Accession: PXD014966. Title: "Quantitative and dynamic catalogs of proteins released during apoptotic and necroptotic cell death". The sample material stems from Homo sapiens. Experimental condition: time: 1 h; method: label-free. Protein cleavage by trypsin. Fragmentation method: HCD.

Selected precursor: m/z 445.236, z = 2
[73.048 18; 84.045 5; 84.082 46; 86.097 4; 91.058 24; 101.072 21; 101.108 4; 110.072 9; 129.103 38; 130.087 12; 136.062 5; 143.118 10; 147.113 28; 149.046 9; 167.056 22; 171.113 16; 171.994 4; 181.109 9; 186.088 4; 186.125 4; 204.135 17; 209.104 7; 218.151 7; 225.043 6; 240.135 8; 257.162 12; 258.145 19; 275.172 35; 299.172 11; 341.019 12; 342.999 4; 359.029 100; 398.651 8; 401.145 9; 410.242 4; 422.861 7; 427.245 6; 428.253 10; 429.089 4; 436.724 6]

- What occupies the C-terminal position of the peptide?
  Lysine, symbol K.

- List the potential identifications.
  KEEVEQK
Reliability: 0.90
Runners-up: none in contention

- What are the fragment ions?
  84.05 → Imm-E-H2O
84.08 → Imm-K-NH3
101.07 → Imm-Q
101.11 → a1
129.10 → y1-H2O
130.09 → y1-NH3
147.11 → y1
240.14 → b2-H2O
257.16 → y2-H2O
258.15 → b2
275.17 → y2
436.72 → prec-NH3^2

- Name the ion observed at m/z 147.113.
  The ion at m/z 147.113 is y1, corresponding to the last residue (K), charge 1+.